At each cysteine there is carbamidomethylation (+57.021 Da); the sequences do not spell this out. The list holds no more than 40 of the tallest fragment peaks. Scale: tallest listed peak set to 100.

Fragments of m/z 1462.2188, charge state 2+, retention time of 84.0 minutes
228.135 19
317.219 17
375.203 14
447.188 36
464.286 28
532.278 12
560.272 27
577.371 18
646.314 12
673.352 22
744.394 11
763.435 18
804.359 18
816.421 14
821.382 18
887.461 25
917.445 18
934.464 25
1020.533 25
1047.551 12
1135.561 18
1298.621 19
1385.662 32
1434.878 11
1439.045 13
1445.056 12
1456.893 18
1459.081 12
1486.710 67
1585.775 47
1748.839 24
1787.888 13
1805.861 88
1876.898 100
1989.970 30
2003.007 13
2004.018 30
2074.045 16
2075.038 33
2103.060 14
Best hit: INFPFSDLIAGYVTSYDQEADIFGLK
Confidence in the match: 0.99
PTMs: none
Elemental formula: C137H199N29O42
Calculated mass: 2922.4327 Da
Share of listed intensity explained: 75%
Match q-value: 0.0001
From protein: Slr1855 protein (slr1855, P73606)
Position in protein: 5-30
Measured neutral mass: 2922.423 Da
Order taken from the database: I1-N2, P4-D7, Q18-E19, A20-D21, G24-K26
Peak identities: 228.135 = b2+, 317.219 = y3+, 375.203 = b3+, 447.188 = int. PFSD, 464.286 = y4+, 560.272 = int. PFSDL, 577.371 = y5+, 673.352 = int. PFSDLI, 763.435 = y7+, 804.359 = b7-NH3+, 821.382 = b7+, 917.445 = b8-NH3+, 934.464 = b8+, 1020.533 = y9+, 1047.551 = b9+, 1135.561 = y10+, 1298.621 = y11+, 1385.662 = y12+, 1486.710 = y13+, 1585.775 = y14+, 1748.839 = y15+, 1805.861 = y16+, 1876.898 = y17+, 1989.970 = y18+, 2103.060 = y19+

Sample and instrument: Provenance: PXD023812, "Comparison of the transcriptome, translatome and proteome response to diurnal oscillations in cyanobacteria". Organism of origin: Synechocystis sp. PCC 6803 substr. GT-I. Sample details: strain: PCC 6803 substrain GT-I; material: cells; medium: BG-11; setting: turbidostat photobioreactor, artificial day-night light regime, 7% CO2. Digested with trypsin. Instrument: Q Exactive HF, HCD.